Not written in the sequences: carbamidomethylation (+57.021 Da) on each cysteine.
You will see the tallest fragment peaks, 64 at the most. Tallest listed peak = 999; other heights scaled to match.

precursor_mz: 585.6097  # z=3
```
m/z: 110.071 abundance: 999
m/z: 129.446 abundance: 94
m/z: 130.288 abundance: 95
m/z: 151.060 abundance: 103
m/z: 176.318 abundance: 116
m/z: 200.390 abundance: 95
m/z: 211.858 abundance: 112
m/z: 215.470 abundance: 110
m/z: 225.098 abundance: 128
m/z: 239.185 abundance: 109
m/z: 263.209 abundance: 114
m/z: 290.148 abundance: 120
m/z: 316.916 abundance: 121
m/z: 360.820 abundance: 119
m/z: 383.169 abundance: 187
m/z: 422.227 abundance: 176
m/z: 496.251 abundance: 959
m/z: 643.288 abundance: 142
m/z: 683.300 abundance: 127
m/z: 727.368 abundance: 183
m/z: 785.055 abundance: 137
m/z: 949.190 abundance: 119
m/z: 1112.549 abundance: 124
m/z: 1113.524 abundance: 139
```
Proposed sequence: HSSALM[+15.9949]PGGSSPHASTSK
Confidence: strong, 90%
Runners-up: n/a
Molecular formula: C71H115N23O27S; Mass error: +1.1 ppm; Order not shown by the fragments: H1-S2, S3-A4, P7-S11, P12-A14, S15-K18
Annotated peaks:
* 110.07 = Imm-H
* 496.25 = b5+
* 383.17 = b4+
* 727.37 = y7+
* 422.23 = y4+
* 643.29 = b6+
* 225.10 = b2+
* 1112.55 = y12+

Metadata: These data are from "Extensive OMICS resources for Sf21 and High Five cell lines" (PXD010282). Species listed for the study: Spodoptera frugiperda and Trichoplusia ni. The sample: strain: Sf21; material: cells; extract: tryptic peptides, high pH reversed-phase prefractionated; method: MaxQuant Andromeda peak list, HCD FTMS. The proteins had been digested by trypsin. These are deconvoluted peaks, so an ion of higher charge, the precursor included, can appear at its 1+ m/z.